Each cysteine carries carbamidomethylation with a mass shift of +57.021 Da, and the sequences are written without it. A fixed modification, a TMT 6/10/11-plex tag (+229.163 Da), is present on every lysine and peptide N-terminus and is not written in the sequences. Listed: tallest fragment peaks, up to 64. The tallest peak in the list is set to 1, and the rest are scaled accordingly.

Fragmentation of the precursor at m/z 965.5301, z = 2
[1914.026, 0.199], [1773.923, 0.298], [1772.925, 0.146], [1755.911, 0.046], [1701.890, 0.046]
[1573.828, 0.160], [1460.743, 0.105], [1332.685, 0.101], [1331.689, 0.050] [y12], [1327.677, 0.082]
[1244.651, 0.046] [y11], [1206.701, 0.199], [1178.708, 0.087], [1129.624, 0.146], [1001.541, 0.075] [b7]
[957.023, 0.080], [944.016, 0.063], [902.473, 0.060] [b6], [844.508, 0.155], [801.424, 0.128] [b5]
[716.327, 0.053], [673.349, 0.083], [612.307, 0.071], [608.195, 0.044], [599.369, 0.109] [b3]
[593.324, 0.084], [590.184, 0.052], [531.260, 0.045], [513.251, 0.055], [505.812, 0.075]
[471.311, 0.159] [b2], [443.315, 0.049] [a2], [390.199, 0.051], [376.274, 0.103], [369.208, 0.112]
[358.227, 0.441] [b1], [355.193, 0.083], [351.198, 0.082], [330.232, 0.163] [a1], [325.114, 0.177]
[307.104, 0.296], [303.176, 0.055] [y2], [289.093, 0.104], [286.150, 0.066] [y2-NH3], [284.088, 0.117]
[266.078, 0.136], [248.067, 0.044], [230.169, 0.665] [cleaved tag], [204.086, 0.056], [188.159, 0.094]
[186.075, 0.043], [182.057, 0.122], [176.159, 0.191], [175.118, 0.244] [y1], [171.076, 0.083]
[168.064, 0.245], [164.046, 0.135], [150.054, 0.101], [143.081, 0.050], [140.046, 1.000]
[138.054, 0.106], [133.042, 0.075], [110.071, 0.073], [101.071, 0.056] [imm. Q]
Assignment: QLQSDTVQNTLAVQR (confidence 99%)
Mods: only the fixed ones
Elemental formula: C78[13C]4H141N24[15N]O28
Bond coverage: 9 of 14
Source protein: VPS35 endosomal protein-sorting factor-like (NEMVEDRAFT_v1g167661, A7S8D2)
Stretches of unproven order: Q8-V13

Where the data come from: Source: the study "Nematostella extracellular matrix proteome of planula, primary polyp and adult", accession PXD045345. The origin of the sample is Nematostella vectensis. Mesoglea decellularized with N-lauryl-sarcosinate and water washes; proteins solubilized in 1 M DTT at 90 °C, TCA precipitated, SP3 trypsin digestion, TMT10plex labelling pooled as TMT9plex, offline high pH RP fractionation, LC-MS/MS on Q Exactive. Sample conditions: material: decellularized mesoglea (extracellular matrix). Digestion was done with trypsin. The measurements were made on Q Exactive.